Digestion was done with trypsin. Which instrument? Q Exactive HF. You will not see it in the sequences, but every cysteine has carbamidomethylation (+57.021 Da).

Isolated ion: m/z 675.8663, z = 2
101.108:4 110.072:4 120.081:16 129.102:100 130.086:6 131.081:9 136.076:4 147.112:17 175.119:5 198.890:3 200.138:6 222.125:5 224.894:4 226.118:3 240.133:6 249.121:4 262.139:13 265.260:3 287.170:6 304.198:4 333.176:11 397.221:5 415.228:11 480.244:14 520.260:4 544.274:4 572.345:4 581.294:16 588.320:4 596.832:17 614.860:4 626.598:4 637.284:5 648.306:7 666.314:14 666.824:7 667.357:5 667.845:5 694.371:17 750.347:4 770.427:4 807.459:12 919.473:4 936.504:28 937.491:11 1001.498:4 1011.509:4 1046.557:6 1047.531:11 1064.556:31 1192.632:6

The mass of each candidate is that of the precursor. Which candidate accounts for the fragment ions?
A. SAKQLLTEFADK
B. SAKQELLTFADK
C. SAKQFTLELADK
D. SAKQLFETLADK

It's B: SAKQELLTFADK.

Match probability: 0.99
Marked peaks:
- 129.102: y1-18
- 1064.556: y9
- 936.504: y8
- 694.371: y6
- 596.832: y10^2+
- 147.112: y1
- 120.081: immonium F
- 581.294: y5
- 480.244: y4
- 262.139: y2
- 807.459: y7
- 1047.531: y9-17
- 333.176: y3
- 415.228: b4
- 131.081: a2
- 1046.557: y9-18
- 200.138: int AK
- 130.086: y1-17
- 287.170: b3
- 397.221: b4-18
- 667.357: prec-17^2+
- 919.473: y8-17
- 588.320: y10-17^2+
- 544.274: b5
- 101.108: immonium K
- 770.427: b7
- 249.121: int TF